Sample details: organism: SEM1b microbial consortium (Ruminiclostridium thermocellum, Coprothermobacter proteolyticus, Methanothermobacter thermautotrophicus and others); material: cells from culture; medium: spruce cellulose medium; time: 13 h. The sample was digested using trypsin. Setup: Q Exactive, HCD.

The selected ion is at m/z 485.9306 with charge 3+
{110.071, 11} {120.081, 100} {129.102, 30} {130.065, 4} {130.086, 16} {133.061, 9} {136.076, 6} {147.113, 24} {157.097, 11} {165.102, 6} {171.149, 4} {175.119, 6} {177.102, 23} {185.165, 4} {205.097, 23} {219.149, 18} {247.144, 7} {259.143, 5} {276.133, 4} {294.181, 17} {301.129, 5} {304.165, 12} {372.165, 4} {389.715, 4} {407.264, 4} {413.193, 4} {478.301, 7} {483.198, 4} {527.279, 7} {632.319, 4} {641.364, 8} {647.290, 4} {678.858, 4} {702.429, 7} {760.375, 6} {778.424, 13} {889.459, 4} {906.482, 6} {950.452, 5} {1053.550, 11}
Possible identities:
1. VGFVFQHYALFK (0.99)
Modified residues: none; Molecular formula: C74H102N16O15; Theoretical neutral mass: 1454.7711 Da; Error: -0.7 ppm; Bonds covered: 11 of 11; Protein: Sulfate ABC transporter, ATPase subunit (Cthe_2534, A3DIF7); Location: 76-87; Taxon: Acetivibrio thermocellus; Residues the ladder does not order: none
Interpreted peaks:
110.071,imm H
120.081,imm F
129.102,a2
130.086,y1-NH3
136.076,imm Y
147.113,y1
157.097,b2
177.102,internal GF-CO
205.097,internal GF
219.149,internal FV-CO
247.144,internal FV
276.133,internal FQ
294.181,y2
301.129,internal HY
304.165,b3
372.165,internal HYA
389.715,y6++
407.264,y3
413.193,internal FQH
478.301,y4
527.279,y8++
641.364,y5
678.858,y11++
778.424,y6
889.459,y7-NH3
906.482,y7
1053.550,y8